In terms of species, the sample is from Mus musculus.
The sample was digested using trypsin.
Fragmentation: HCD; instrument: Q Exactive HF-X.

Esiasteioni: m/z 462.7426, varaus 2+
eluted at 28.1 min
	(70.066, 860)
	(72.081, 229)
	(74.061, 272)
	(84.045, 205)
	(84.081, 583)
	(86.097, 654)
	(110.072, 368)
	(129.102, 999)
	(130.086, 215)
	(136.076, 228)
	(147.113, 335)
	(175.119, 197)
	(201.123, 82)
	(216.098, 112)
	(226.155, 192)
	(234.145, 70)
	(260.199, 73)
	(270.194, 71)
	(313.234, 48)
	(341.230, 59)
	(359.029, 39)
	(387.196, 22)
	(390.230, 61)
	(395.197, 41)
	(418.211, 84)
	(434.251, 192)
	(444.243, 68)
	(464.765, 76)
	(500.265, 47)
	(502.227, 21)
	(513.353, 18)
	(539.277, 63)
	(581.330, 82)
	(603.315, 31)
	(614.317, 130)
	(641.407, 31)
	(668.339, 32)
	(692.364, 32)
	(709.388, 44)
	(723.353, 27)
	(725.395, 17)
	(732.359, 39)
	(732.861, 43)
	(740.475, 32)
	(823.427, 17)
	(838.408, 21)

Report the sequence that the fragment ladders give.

The precursor at m/z 462.7426, charge 2+, has a neutral mass of 923.471 Da.

From a start of water plus a proton (19.018), the y ions read from the C-terminal end:
y1 147.113: +128.095 = K
y2 260.199: +113.086 = L/I
y 581.330: +321.131 = a gap, left open
y 709.388: +128.058 = Q
y 823.427: +114.039 = N
Intact peptide (MH+) less the final y ion: 101.05 = T

Result: TNQ[321.131]LK, incomplete where a mass is shown. Each L may be isoleucine.

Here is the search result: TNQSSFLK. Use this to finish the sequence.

The gap of 321.131 is SSF, calculated 321.132.
Whole peptide: calculated 923.471 Da, measured 923.471.

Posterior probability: 99%
Ions assigned: 74.061 a1; 84.045 imm(Q-NH3); 84.081 imm(K-NH3); 86.097 imm(L/I); 129.102 y1-H2O; 130.086 y1-NH3; 147.113 y1; 216.098 b2; 260.199 y2; 581.330 y5; 692.364 y6-NH3; 709.388 y6; 823.427 y7